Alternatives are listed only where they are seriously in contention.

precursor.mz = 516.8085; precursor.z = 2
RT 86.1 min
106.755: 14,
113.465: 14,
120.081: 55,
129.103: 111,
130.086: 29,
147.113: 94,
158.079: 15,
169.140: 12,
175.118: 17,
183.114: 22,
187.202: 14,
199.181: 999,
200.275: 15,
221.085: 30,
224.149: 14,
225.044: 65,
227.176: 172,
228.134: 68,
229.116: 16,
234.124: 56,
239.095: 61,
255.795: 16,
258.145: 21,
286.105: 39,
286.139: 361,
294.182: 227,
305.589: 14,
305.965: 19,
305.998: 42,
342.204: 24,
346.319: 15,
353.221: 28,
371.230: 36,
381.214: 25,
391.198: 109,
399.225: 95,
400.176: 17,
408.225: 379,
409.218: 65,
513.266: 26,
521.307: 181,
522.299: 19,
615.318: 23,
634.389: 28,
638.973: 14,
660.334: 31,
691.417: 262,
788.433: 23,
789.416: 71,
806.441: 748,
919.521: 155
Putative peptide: LLDGLINFK
Probability correct: 0.99
Mods: none
Intensity explained: 85%
Bonds covered: 8 of 8
Taxon: Clostridioides difficile
Order taken from the database: none
Identified fragments: a2 = 199.181, y7 = 806.441, y3 = 408.225, int(LDG) = 286.139, y6 = 691.417, y2 = 294.182, y4 = 521.307, b2 = 227.176, y8 = 919.521, y1-H2O = 129.103, y3-NH3 = 391.198, b4 = 399.225, y1 = 147.113, y7-NH3 = 789.416, int(IN) = 228.134, immonium F = 120.081, a4 = 371.230, y1-NH3 = 130.086, y5 = 634.389, b4-H2O = 381.214, b3 = 342.204, y7-H2O = 788.433, int(LD) = 229.116

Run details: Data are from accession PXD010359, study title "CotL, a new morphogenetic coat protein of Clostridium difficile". Species of origin: Clostridioides difficile 630. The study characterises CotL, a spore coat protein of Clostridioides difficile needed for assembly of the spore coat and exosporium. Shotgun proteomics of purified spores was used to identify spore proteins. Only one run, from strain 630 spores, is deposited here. Proteins were digested with trypsin. Recorded with HCD fragmentation (instrument: Q Exactive HF).